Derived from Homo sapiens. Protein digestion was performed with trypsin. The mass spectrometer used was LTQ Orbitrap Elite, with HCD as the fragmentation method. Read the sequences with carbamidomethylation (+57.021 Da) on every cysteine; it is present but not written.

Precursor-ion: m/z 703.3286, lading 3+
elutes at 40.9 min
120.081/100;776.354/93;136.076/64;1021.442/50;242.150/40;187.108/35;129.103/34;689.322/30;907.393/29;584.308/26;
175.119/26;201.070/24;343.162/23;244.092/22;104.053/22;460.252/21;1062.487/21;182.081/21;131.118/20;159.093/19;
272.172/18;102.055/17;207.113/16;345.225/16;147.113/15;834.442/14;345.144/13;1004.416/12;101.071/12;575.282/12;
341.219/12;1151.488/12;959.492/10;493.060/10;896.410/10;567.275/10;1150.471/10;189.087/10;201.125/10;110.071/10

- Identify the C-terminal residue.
  Arginine, R.

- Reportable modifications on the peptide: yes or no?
  Nope.

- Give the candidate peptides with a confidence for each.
  LQVNEINFENMSNDDAVR (very strong, 99%)

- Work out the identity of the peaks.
  120.081: Imm-F; 776.354: y7; 1021.442: y9; 242.150: b2; 689.322: y6; 907.393: y8; 584.308: b5; 175.119: y1; 343.162: internal VNE; 244.092: internal NE; 104.053: Imm-M; 460.252: y4; 102.055: Imm-E; 345.225: y3; 1004.416: y9-17; 101.071: Imm-Q; 575.282: y5; 341.219: b3; 567.275: b5-17; 1150.471: y10

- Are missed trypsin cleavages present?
  None present.